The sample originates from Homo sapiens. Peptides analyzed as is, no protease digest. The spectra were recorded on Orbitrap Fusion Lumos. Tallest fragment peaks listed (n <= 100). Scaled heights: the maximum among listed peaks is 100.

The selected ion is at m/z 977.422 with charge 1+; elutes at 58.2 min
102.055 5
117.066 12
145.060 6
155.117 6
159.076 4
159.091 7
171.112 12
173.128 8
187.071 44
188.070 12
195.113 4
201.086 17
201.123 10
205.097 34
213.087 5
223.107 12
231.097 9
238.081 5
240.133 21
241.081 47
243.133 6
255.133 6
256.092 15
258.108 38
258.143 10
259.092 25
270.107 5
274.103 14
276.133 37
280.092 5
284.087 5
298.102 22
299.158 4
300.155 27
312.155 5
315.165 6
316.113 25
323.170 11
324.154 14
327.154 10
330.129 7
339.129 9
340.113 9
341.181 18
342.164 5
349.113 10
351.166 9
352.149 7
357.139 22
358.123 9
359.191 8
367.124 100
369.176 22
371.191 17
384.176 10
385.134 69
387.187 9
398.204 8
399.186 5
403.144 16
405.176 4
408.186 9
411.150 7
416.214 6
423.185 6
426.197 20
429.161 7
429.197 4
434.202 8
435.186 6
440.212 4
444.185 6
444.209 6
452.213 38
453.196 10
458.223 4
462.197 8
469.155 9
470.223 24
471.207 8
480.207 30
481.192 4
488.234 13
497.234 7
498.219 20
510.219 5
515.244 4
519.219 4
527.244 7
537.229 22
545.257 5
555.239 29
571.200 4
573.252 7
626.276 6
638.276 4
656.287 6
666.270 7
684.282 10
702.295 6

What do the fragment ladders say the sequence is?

Taking the precursor at m/z 977.422 with its charge of 1+, we get a neutral mass of 976.415 Da.

Take water plus a proton (19.018) as the start and read the y series from the C-terminus:
y1 205.097: +186.079 = W
y2 276.133: +71.036 = A
y3 405.176: +129.043 = E
y4 462.197: +57.021 = G
Beyond the last y ion, up to the whole peptide (MH+): 515.23 = a gap, not read here

b-ion ladder, read starting at the N-terminus, from a single proton (1.007):
b2 259.092: +258.085 = tentatively E + E
b3 316.113: +57.021 = G
b4 403.144: +87.031 = S
b6 573.252: +170.108 = a gap that fits A + V, or G + L/I (order open)
b7 702.295: +129.043 = E
What is left from the last b ion to MH+ less water: 257.12 = a gap that fits A + W, or E + Q (order open)

Across the two ladders, b 403.144 to the complement of y 462.197: 113.09 = L/I

These singly charged ions give only part of the sequence: {258.085}GSLGEAW. Read L as L or I.

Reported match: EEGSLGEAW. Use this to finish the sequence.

The gap of 258.085 is EE, calculated 258.085.
Total: 976.414 Da calculated, 976.415 Da from the precursor.

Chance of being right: 99%
Fragment assignments:
a1+: 102.055
W immonium: 159.091
y1+: 205.097
a2+: 231.097
int GSL-H2O: 240.133
int EGS-H2O: 256.092
int GEA: 258.108
int GSL: 258.143
b2+: 259.092
int EGS: 274.103
y2+: 276.133
int LGE: 300.155
int GSLG: 315.165
b3+: 316.113
int LGEA: 371.191
b4-H2O+: 385.134
int EGSL: 387.187
b4+: 403.144
y3+: 405.176
y4-H2O+: 444.185
y4+: 462.197
b5-H2O+: 498.219
a6+: 545.257
b6-H2O+: 555.239
b6+: 573.252
b7-H2O+: 684.282
b7+: 702.295